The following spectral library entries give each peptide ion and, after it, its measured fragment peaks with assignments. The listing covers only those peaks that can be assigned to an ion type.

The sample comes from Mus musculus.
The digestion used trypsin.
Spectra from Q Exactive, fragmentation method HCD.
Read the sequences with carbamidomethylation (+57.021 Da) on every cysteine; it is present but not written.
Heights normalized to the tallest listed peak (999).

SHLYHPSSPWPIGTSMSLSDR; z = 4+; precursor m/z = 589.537
(1192.568 138) = b10
(988.472 146) = b9-18
(953.434 936) = y9
(935.432 299) = y9-18
(933.437 324) = b17^2
(909.430 121) = b8
(896.417 113) = y8
(795.366 319) = y7
(730.358 112) = b13^2
(708.338 382) = y6
(645.310 435) = b11^2
(638.306 297) = b5
(596.780 920) = b10^2
(577.296 999) = y5
(533.763 81) = y10^2
(511.268 75) = int(LYHP)
(494.736 402) = b9-18^2
(490.261 394) = y4
(455.215 75) = b8^2
(446.210 446) = b8-18^2
(398.188 85) = y7^2
(377.177 287) = y3
(360.150 80) = y3-17
(338.183 244) = b3
(284.140 81) = int(PW)
(268.165 78) = int(PIG)
(256.145 109) = int(PW-28)
(225.098 432) = b2
(211.145 58) = int(PI)
(201.124 117) = int(SL)
(183.150 330) = int(PI-28)
(175.119 371) = y1
(173.128 229) = int(SL-28)
(171.114 58) = int(IG)
Confidence: near certain

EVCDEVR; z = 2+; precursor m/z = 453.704
(777.357 15) = y6
(678.287 999) = y5
(661.265 84) = y5-17
(660.277 60) = y5-18
(518.258 694) = y4
(500.250 30) = y4-18
(486.166 27) = b4-18
(405.108 135) = int(CDE)
(403.231 393) = y3
(389.183 24) = y6^2
(386.205 57) = y3-17
(385.220 109) = y3-18
(371.138 153) = b3-18
(339.647 306) = y5^2
(330.642 105) = y5-18^2
(276.065 168) = int(CD)
(274.188 589) = y2
(257.161 74) = y2-17
(248.070 17) = int(CD-28)
(245.077 59) = int(DE)
(229.119 92) = b2
(217.084 16) = int(DE-28)
(211.108 259) = b2-18
(201.124 963) = a2
(175.119 535) = y1
(158.093 51) = y1-17
(133.043 994) = imm. C(cam)
(112.088 16) = imm. R-17
(102.055 173) = a1
(88.040 45) = imm. D
(84.045 253) = imm. E-18
(72.082 564) = imm. V
Confidence: near certain